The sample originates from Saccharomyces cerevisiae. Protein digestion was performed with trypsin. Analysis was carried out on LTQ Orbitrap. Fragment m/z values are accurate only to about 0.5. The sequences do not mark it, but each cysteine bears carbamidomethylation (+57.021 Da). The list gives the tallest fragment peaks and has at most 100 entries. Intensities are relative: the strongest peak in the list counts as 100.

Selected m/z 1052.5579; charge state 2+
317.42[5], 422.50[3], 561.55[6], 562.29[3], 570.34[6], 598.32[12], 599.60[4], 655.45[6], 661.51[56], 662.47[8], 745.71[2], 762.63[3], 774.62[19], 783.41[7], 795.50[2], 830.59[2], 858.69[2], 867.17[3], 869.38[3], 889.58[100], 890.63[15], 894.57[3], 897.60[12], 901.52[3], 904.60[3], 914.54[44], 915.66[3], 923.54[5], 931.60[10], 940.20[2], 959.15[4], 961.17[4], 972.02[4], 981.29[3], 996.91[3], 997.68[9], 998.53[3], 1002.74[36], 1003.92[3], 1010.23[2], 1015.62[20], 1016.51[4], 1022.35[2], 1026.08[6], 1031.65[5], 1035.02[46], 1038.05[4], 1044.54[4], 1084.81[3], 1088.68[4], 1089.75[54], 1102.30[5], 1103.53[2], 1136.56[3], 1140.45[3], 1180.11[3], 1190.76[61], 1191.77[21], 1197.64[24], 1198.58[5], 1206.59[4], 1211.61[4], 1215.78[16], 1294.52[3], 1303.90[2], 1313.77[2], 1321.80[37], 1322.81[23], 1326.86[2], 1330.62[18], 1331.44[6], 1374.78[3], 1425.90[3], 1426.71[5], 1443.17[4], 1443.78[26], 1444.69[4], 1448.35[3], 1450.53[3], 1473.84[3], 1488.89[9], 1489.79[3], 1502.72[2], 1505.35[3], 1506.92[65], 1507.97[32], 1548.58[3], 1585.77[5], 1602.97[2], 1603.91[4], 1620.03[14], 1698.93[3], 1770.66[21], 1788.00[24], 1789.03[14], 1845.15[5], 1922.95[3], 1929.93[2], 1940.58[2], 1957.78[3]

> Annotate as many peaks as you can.
317.42 y3 +GIK, 661.51 y6 +CAL, 774.62 y7 +I, 889.58 y8 +D, 1002.74 y9 +L, 1089.75 y10 +S, 1190.76 y11 +T, 1321.80 y12 +M, 1506.92 y14 +GQ, 1620.03 y15 +L, 867.17 y16++ +L, 931.60 y17++ +E, 598.32 b5, 655.45 b6 +G, 783.41 b7 +Q, 914.54 b8 +M, 1015.62 b9 +T, 1215.78 b11 +SL, 1330.62 b12 +D, 1443.78 b13 +I, 1603.91 b14 +C, 1788.00 b16 +AL, 1488.89 y14-H2O, 1602.97 y15-NH3, 897.60 b8-NH3, 997.68 b9-H2O, 1197.64 b11-H2O, 1313.77 b12-NH3, 1425.90 b13-H2O, 1585.77 b14-H2O, 662.47 y6 M+1, 890.63 y8 M+1, 915.66 b8 M+1, 1003.92 y9 M+1, 1016.51 b9 M+1, 1191.77 y11 M+1, 1198.58 b11-H2O M+1, 1322.81 y12 M+1, 1331.44 b12 M+1, 1444.69 b13 M+1, 1507.97 y14 M+1, 1789.03 b16 M+1

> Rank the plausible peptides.
IEELLGQMTSLDICALGIK (prob. 99%)

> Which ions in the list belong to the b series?
b5, b6, b7, b8, b9, b11, b12, b13, b14 and b16.

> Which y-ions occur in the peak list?
y3, y6, y7, y8, y9, y10, y11, y12, y14, y15, y16 and y17.

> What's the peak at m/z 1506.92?
For m/z 1506.92, the assignment is y14: the last 14 residues (GQMTSLDICALGIK), charge 1+.

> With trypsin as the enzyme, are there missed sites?
The peptide contains none.